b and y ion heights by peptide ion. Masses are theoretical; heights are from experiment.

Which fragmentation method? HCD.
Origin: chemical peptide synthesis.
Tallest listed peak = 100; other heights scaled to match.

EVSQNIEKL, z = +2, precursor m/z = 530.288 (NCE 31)
(132.1019, 34.2) [y1]
(229.1183, 15.8) [b2]
(260.1969, 64.5) [y2]
(389.2395, 32.9) [y3]
(502.3235, 9.2) [y4]
(616.3665, 43.4) [y5]
(744.4250, 11.8) [y6]
(831.4570, 100.0) [y7]

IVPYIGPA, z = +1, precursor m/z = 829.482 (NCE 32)
(187.1077, 60.0) [y2]
(213.1598, 15.0) [b2]
(244.1292, 38.0) [y3]
(310.2125, 12.0) [b3]
(357.2133, 34.0) [y4]
(473.2758, 15.0) [b4]
(520.2766, 7.0) [y5]
(586.3599, 7.0) [b5]
(617.3293, 100.0) [y6]
(643.3813, 7.0) [b6]
(716.3978, 3.0) [y7]

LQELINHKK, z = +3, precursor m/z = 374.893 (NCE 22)
(147.1128, 9.4) [y1]
(242.1499, 30.2) [b2]
(263.6584, 3.8) [y4^2+]
(275.2078, 7.6) [y2]
(320.2005, 7.6) [y5^2+]
(371.1925, 9.4) [b3]
(376.7425, 18.9) [y6^2+]
(412.2667, 7.6) [y3]
(441.2638, 100.0) [y7^2+]
(484.2766, 5.7) [b4]
(505.2931, 67.9) [y8^2+]
(526.3096, 22.6) [y4]
(639.3937, 15.1) [y5]
(752.4777, 7.6) [y6]

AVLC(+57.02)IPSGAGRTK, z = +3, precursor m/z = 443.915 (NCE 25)
(147.1128, 2.0) [y1]
(171.1128, 36.0) [b2]
(284.1969, 4.0) [b3]
(295.1745, 1.0) [y6^2+]
(387.2169, 82.0) [y8^2+]
(443.7589, 35.0) [y9^2+]
(444.2275, 3.0) [b4]
(461.2831, 3.0) [y4]
(523.7742, 40.0) [y10^2+]
(532.3202, 1.0) [y5]
(557.3116, 1.0) [b5]
(580.3162, 100.0) [y11^2+]
(589.3416, 7.0) [y6]
(629.8505, 5.0) [y12^2+]
(676.3737, 7.0) [y7]
(773.4265, 74.0) [y8]
(886.5105, 7.0) [y9]